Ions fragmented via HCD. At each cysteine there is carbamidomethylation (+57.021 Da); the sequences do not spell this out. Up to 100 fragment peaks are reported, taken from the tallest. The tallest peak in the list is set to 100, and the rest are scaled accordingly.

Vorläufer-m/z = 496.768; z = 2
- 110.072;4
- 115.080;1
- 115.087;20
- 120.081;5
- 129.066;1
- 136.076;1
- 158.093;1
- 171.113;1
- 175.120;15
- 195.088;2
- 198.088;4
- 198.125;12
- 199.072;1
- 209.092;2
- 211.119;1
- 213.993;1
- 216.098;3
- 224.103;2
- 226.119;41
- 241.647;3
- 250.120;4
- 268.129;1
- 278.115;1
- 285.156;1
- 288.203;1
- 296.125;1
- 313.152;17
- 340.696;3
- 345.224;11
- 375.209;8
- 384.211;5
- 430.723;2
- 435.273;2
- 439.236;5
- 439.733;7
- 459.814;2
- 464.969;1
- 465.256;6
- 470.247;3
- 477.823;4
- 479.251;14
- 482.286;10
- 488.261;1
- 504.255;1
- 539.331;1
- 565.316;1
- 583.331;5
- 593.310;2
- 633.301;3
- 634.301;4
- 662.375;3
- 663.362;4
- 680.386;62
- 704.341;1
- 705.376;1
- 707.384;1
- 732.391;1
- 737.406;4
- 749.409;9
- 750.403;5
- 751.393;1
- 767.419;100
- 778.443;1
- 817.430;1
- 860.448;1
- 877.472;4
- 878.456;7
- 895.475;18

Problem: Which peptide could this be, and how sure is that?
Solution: PQSPTHGLR
ID confidence: secure, 99%

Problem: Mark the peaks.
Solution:
| m/z | ion |
|---|---|
| 175.120 | y1 |
| 288.203 | y2 |
| 345.224 | y3 |
| 482.286 | y4 |
| 241.647 | y4²⁺ |
| 583.331 | y5 |
| 680.386 | y6 |
| 340.696 | y6²⁺ |
| 767.419 | y7 |
| 384.211 | y7²⁺ |
| 895.475 | y8 |
| 226.119 | b2 |
| 313.152 | b3 |
| 158.093 | y1-NH3 |
| 465.256 | y4-NH3 |
| 565.316 | y5-H2O |
| 662.375 | y6-H2O |
| 663.362 | y6-NH3 |
| 749.409 | y7-H2O |
| 375.209 | y7-H2O²⁺ |
| 877.472 | y8-H2O |
| 878.456 | y8-NH3 |
| 439.236 | y8-H2O²⁺ |
| 439.733 | y8-NH3²⁺ |
| 209.092 | b2-NH3 |
| 296.125 | b3-NH3 |
| 198.125 | a2 |
| 285.156 | a3 |
| 488.261 | precursor-NH3²⁺ |
| 171.113 | int. GL |
| 195.088 | int. HG |
| 198.088 | int. QS-H2O |
| 216.098 | int. QS |
| 110.072 | Imm-H |

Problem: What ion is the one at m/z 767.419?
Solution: The ion observed at m/z 767.419 is y7. It represents the last 7 residues (SPTHGLR), charge 1+.

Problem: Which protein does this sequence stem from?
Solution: Protein fuzzy homolog (FUZ, Q9BT04), residues 396 to 404.